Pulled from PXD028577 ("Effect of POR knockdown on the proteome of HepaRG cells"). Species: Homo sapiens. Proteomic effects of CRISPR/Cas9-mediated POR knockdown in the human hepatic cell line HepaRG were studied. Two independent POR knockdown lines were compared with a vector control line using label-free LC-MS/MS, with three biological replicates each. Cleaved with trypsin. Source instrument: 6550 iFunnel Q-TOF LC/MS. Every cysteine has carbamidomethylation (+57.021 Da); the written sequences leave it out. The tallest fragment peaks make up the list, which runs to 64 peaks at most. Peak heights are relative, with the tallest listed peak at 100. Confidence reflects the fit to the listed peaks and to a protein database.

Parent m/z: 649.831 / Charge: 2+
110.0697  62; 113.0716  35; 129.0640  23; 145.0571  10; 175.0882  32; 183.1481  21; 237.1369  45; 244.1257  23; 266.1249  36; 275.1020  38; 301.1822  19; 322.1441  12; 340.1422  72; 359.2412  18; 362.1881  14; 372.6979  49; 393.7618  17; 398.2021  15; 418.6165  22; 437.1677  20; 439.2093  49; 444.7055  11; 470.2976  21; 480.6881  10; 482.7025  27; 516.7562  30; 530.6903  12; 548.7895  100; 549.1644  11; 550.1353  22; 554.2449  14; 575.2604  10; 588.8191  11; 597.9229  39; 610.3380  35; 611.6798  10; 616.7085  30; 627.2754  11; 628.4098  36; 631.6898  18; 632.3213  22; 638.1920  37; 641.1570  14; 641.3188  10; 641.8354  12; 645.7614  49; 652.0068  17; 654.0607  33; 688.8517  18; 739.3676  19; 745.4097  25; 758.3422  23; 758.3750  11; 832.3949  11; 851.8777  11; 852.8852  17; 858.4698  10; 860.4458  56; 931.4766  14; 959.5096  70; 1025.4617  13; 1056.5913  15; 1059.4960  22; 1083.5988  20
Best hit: MAHVDGELATVR
Certainty: 0.90
Chemical formula: C54H91N17O18S; Monoisotopic mass: 1297.6449 Da; Cleavages seen: 5 of 11; From protein: 2-Hydroxyacid oxidase 1 (HAO1, Q9UJM8); Protein positions: 85-96; Species: Homo sapiens; Observed mass: 1297.647 Da; Order not shown by the fragments: M1-A2, G6-T10, V11-R12
Peak annotations: 745.4097 y7; 860.4458 y8; 959.5096 y9; 548.7895 y10(2+); 340.1422 b3; 439.2093 b4; 554.2449 b5; 1025.4617 b10; 175.0882 a2; 641.3188 precursor-NH3(2+); 110.0697 Imm-H